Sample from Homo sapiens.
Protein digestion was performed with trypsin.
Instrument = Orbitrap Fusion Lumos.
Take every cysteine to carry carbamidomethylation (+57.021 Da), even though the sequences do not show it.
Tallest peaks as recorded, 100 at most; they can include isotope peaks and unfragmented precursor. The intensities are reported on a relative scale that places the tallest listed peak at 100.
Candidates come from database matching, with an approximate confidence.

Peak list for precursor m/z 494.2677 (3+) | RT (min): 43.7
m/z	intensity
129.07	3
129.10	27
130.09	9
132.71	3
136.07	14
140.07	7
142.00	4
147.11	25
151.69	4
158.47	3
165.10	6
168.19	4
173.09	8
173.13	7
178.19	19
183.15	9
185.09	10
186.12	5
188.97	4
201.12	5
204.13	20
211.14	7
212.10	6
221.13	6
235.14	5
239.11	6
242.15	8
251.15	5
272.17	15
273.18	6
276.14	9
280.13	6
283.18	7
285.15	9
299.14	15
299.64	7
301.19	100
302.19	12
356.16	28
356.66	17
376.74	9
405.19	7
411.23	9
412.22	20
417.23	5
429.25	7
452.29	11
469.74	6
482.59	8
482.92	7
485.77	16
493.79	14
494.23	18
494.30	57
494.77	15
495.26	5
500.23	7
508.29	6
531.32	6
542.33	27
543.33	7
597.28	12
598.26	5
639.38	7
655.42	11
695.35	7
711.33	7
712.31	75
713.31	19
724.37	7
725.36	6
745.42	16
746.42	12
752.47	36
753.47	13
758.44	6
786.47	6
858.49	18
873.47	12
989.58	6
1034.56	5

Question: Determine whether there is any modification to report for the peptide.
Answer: The answer is no.

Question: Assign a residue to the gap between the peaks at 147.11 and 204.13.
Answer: Subtraction gives 57.02, which matches the residue mass of glycine (G) (57.02).

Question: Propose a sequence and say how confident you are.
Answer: QTFTHNPLLQPGK
Posterior probability: 0.99
Could also be: none

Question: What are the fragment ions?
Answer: 147.11 y1 +K, 204.13 y2 +G, 301.19 y3 +P, 429.25 y4 +Q, 542.33 y5 +L, 655.42 y6 +L, 752.47 y7 +P, 376.74 y7^2, 129.10 y1-H2O, 130.09 y1-NH3, 186.12 y2-H2O, 283.18 y3-H2O, 411.23 y4-H2O, 412.22 y4-NH3, 212.10 b2-H2O, 597.28 b5-H2O, 598.26 b5-NH3, 299.14 b5-H2O^2, 711.33 b6-H2O, 712.31 b6-NH3, 356.16 b6-H2O^2, 405.19 b7-NH3^2, 183.15 internal-PL-CO, 211.14 internal-PL, 239.11 internal-TH, 242.15 internal-LQ, 452.29 internal-PLLQ, 299.64 b5-H2O^2 iso1, 302.19 y3 iso1, 356.66 b6-H2O^2 iso1, 543.33 y5 iso1, 713.31 b6-NH3 iso1, 753.47 y7 iso1

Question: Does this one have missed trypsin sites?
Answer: It has none.